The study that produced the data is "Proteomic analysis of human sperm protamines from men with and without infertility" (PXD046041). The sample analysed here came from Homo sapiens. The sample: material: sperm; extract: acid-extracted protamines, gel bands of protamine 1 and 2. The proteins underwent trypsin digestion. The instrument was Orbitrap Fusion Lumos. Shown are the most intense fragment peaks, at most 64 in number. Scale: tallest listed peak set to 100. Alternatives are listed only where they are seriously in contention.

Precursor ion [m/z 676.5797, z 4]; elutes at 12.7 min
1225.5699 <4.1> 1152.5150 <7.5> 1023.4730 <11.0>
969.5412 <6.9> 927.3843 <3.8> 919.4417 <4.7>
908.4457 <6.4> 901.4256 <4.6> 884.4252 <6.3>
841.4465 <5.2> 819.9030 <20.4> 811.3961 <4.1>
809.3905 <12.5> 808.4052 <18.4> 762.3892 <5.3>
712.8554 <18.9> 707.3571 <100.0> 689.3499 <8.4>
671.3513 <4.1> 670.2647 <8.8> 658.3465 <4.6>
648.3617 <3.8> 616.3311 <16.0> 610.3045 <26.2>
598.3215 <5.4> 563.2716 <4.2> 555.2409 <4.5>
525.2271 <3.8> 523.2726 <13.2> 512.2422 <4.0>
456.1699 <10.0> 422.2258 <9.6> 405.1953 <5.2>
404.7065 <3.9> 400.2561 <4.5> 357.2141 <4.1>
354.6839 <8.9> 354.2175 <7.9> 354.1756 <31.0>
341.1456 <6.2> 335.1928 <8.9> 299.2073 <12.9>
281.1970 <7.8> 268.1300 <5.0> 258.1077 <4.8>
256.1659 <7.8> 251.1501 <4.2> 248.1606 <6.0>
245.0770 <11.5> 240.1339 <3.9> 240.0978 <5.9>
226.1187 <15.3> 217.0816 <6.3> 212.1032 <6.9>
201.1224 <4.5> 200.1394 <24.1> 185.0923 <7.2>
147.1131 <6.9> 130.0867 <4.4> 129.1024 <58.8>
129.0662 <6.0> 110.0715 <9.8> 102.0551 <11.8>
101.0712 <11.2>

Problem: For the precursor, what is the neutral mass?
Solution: By the relation M = (m/z − 1.00728) × 4, M is 2702.290 Da.

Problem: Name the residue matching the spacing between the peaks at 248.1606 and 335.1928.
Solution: The gap amounts to 87.0322; the matching residue is serine (S) at residue mass 87.0320.

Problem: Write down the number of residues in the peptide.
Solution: 25 residues in total.

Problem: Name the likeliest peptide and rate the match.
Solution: AKVTSEPQKPNEDVDEQTPSTSSTK (almost certain)

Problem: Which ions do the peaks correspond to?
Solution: {"101.07": "imm. Q", "102.06": "imm. E", "129.10": "y1-H2O", "130.09": "y1-NH3", "147.11": "y1", "185.09": "PS internal", "200.14": "b2", "201.12": "VT internal", "212.10": "PN internal", "217.08": "SE internal", "226.12": "PQ internal", "240.10": "EQ-H2O internal", "245.08": "ED internal", "248.16": "y2", "258.11": "EQ internal", "281.20": "b3-H2O", "299.21": "b3", "335.19": "y3", "341.15": "PNE internal", "400.26": "b4", "404.71": "y8^2", "405.20": "y4-NH3", "422.23": "y4", "456.17": "PNED internal", "523.27": "y5", "555.24": "PNEDV internal", "598.32": "b6-H2O", "610.30": "y6", "616.33": "b6", "670.26": "PNEDVD internal", "689.35": "y7-H2O", "707.36": "y7", "712.86": "b13^2", "762.39": "b14^2", "808.41": "y8", "811.40": "b15-NH3^2", "819.90": "b15^2", "841.45": "b8", "884.43": "b16^2", "919.44": "y9-NH3", "969.54": "b9"}

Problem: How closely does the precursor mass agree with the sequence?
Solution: Compared with the calculated m/z (676.5793), the error amounts to +0.5 ppm.